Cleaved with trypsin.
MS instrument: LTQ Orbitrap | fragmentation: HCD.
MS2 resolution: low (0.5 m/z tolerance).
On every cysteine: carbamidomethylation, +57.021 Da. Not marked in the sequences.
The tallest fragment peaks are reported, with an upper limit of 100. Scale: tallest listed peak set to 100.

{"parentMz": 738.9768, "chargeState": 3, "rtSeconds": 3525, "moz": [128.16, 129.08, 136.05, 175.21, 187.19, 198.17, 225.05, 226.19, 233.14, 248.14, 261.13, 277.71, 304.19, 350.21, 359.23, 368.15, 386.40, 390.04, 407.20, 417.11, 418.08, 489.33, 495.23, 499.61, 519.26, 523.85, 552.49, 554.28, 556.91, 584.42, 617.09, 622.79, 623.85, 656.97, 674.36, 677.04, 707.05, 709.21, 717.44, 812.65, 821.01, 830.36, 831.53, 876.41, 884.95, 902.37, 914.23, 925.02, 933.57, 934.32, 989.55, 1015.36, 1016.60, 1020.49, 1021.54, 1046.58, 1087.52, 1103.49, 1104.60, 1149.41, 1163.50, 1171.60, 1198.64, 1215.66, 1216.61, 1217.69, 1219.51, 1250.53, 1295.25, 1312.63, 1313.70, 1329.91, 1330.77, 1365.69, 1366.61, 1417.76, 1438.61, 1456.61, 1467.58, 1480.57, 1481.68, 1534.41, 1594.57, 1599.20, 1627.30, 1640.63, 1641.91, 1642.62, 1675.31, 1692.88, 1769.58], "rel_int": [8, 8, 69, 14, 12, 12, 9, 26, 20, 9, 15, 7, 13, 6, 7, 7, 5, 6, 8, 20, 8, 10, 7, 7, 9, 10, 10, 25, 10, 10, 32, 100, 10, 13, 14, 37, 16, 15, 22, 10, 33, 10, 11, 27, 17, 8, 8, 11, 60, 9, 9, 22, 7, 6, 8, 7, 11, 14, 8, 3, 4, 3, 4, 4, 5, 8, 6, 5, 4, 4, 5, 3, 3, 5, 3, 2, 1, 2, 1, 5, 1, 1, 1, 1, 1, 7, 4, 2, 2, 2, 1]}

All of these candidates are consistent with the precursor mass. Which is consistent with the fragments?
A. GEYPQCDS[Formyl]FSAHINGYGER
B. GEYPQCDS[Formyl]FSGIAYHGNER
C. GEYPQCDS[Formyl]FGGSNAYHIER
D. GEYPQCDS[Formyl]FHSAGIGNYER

C
The b and y ion matches total 17 for A, 17 for B, 26 for C and 15 for D.

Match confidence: very likely, 90%
Assigned peaks:
mz,ion
136.05,immonium Y
175.21,y1
187.19,b2
277.71,y4++
304.19,y2
350.21,b3
359.23,y5++
417.11,y3
495.23,y8++
523.85,y9++
552.49,y10++
554.28,y4
556.91,b9++
622.79,y16+++
674.36,y12-H2O++
677.04,y17+++
717.44,y5
821.01,y14++
831.53,b15++
884.95,y15++
902.37,y7
933.57,y16++
989.55,y8
1015.36,y17++
1046.58,y9
1103.49,y10
1104.60,y10 isotope
1250.53,y11
1313.70,b12
1365.69,y12
1366.61,y12 isotope
1640.63,y14